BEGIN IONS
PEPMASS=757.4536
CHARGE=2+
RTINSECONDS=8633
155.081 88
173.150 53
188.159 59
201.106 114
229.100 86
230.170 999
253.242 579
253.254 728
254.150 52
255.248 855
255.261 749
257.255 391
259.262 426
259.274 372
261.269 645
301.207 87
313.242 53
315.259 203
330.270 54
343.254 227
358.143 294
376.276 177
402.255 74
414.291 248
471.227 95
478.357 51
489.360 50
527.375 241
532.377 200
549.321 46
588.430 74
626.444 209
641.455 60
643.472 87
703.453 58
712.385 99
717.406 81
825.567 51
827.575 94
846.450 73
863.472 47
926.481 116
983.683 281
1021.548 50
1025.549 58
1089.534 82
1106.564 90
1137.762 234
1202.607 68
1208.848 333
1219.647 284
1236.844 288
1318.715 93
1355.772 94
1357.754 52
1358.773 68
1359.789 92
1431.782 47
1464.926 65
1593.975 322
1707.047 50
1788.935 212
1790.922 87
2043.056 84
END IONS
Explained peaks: y1 376.276, y2 489.360, y3 588.430, y4 703.453, b1 301.207, b2 402.255, b3 549.321, b4 712.385, b6 926.481, b7 1025.549, cleaved tag 230.170
Sequences that fit:
#1 (tmt)-ATFYVDVLK(tmt): fairly confident
Molecular formula: C67[13C]8H118N12[15N]2O18; Precursor mass error: -2.1 ppm; Matched intensity: 15%; Backbone bonds with an ion: 8 of 8; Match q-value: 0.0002; Protein: Coatomer subunit gamma (MGAL_10B001934, A0A8B6BSR2); Location: 528-536; Protein's organism: Mytilus galloprovincialis; Precursor neutral mass: 1512.893 Da
Likely interfering peptide: (tmt)-IAIVK(tmt)PGVPMEIVLNEESDRK(tmt) (4+, m/z 756.95): b2 414.291, b3 527.375, y2 532.377, b4 626.444, y5 863.472, y7 1106.564, y8 1219.647, b8 1236.844, y9 1318.715, b11 1593.975, y13 1788.935

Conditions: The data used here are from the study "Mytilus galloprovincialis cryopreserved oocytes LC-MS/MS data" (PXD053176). The material is from Mytilus galloprovincialis. Experimental condition: material: oocytes; multiplexed conditions: seawater control, DMSO 1.5 M, ethylene glycol 1.5 M, each cryoprotectant with flash freezing or monitored slow freezing; fraction: 6. The protease used was trypsin. The data come from LTQ Orbitrap Elite.